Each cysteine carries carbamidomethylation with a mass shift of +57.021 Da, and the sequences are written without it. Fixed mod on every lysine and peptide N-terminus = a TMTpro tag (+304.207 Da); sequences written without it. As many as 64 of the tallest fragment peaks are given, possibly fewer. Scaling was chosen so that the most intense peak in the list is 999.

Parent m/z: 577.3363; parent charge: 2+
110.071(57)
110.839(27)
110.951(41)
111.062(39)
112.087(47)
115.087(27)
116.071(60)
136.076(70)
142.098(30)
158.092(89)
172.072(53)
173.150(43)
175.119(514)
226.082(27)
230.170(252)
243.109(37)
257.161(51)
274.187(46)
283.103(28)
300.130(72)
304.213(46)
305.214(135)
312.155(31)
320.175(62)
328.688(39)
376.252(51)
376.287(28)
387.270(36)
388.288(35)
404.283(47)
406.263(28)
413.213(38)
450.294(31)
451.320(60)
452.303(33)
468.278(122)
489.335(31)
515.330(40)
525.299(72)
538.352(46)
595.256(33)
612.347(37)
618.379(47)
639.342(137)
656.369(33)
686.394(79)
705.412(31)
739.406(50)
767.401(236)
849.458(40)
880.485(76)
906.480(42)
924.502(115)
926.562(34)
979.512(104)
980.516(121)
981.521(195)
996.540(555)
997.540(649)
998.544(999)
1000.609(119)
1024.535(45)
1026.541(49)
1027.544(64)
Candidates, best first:
1. YGNQLVR, probability 99%
Modifications: only the fixed ones
Molecular formula: C45[13C]7H85N13[15N]2O14
Calculated mass: 1152.6576 Da
Precursor error: +0.4 ppm
Backbone bonds with an ion: 6 of 6
From protein: DNA replication licensing factor MCM7 (MCM7, P33993)
Taxon: Homo sapiens
Observed mass: 1152.658 Da
Assigned peaks: 112.087 R-17 immonium; 136.076 Y immonium; 158.092 y1-17; 175.119 y1; 257.161 y2-17; 274.187 y2; 300.130 internal-GNQ; 305.214 cleaved tag; 387.270 y3; 413.213 internal-GNQL; 468.278 b1; 515.330 y4; 525.299 b2; 612.347 y5-17; 639.342 b3; 686.394 y6; 739.406 a4; 767.401 b4; 880.485 b5

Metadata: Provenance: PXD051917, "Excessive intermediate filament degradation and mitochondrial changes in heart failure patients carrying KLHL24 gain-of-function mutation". Organism of origin: Homo sapiens. The digestion used trypsin. Instrument and fragmentation method: Orbitrap Exploris 480, HCD.